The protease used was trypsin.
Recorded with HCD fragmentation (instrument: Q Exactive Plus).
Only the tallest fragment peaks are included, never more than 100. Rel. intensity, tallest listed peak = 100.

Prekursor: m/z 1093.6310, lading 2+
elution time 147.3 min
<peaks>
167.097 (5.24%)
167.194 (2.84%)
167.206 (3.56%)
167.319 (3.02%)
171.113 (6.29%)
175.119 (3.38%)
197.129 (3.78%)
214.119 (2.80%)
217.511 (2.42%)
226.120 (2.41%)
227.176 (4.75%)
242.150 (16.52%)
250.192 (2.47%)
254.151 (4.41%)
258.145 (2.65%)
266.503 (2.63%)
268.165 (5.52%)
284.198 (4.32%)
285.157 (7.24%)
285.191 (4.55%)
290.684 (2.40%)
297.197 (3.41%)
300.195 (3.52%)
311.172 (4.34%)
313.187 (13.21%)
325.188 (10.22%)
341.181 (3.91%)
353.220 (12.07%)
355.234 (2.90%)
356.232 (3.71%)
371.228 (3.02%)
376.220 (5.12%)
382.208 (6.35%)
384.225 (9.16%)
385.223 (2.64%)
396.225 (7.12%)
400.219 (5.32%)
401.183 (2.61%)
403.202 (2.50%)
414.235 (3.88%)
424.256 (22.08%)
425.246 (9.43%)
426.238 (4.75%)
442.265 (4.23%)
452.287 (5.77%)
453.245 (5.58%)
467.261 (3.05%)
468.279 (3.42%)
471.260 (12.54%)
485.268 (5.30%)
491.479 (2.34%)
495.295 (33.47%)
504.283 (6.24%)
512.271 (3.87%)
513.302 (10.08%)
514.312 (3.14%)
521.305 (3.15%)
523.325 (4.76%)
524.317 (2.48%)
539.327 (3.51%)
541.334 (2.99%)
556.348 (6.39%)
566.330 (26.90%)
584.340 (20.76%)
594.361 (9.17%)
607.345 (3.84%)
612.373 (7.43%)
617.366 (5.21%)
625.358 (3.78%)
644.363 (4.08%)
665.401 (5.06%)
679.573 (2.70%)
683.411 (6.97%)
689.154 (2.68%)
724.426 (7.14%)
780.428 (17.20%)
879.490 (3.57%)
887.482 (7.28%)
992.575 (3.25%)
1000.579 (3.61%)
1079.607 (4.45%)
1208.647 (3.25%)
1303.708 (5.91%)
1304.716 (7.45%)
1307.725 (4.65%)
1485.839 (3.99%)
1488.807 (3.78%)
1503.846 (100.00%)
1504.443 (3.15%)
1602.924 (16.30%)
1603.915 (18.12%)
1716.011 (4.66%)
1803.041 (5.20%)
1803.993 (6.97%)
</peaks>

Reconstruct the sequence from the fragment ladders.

The 2+ precursor ion, m/z 1093.6310, has neutral mass 2185.247 Da.

Here is the y series, read from the C-terminus and starting from water plus a proton (19.018):
y? 376.220: +357.202 = a gap, left open
y? 504.283: +128.063 = Q
y? 617.366: +113.083 = L/I
y? 780.428: +163.062 = Y
y? 879.490: +99.062 = V
y? 992.575: +113.085 = L/I
y? 1079.607: +87.032 = S
y? 1208.647: +129.040 = E
y? 1307.725: +99.078 = V
y? 1503.846: +196.121 = a gap (could be P + V, in either order)
y? 1602.924: +99.078 = V
y? 1716.011: +113.087 = L/I
y? 1803.041: +87.030 = S
Gap from the last y ion to MH+: 383.21 = a gap, left open

b series | from N-terminus | start H+ (1.007):
b2 171.113: +170.106 = a gap (could be A + V, or G + L/I, in either order)
b3 242.150: +71.037 = A
b4 313.187: +71.037 = A
b5 384.225: +71.038 = A
b6 471.260: +87.035 = S
b7 584.340: +113.080 = L/I
b8 683.411: +99.071 = V

The steps fix {170.106}AAASLV{196.121}VESLVYLQ{357.202}, where a mass stands for residues that they leave open. Any L could be I.

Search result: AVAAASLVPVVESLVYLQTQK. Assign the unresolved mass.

170.106: AV, 170.106 by calculation
196.121: PV, 196.121 by calculation
357.202: TQK, 357.201 by calculation
Whole peptide: calculated 2185.236 Da, measured 2185.247.

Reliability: confident, 99%
Assignments: 376.220 [y3] | 504.283 [y4] | 617.366 [y5] | 780.428 [y6] | 879.490 [y7] | 992.575 [y8] | 1079.607 [y9] | 1208.647 [y10] | 1307.725 [y11] | 1503.846 [y13] | 1602.924 [y14] | 1716.011 [y15] | 1803.041 [y16] | 171.113 [b2] | 242.150 [b3] | 313.187 [b4] | 384.225 [b5] | 471.260 [b6] | 584.340 [b7] | 683.411 [b8] | 258.145 [y2-NH3] | 1485.839 [y13-H2O] | 453.245 [b6-H2O] | 566.330 [b7-H2O] | 665.401 [b8-H2O] | 285.191 [a4] | 356.232 [a5] | 556.348 [a7] | 197.129 [int. VP] | 214.119 [int. AAA] | 300.195 [int. SLV] | 371.228 [int. ASLV] | 512.271 [int. PVVES] | 625.358 [int. PVVESL] | 1603.915 [y14 13C]